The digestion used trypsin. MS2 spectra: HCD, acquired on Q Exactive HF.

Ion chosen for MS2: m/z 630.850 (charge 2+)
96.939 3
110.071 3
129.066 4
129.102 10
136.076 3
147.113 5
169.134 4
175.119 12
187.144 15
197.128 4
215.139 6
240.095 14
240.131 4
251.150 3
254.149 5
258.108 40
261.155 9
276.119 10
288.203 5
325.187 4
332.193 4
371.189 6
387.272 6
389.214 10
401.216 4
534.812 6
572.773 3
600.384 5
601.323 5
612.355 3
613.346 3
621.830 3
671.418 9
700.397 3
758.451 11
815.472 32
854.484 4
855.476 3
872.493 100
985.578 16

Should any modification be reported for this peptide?
No reportable modification.

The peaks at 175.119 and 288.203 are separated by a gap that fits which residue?
A gap of 113.084 fits leucine or isoleucine (L/I), residue mass 113.084.

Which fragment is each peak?
y1 175.119; y2 288.203; y3 387.272; y5 600.384; y6 671.418; y7 758.451; y8 815.472; y9 872.493; y10 985.578; b3 276.119; y9-H2O 854.484; y11-H2O++ 534.812; b3-H2O 258.108; b4-H2O 371.189; TL-CO internal 187.144; TL-H2O internal 197.128; TL internal 215.139

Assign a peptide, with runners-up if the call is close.
SSTLGGSANVVIR - 99%

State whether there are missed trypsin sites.
Missed sites: 0.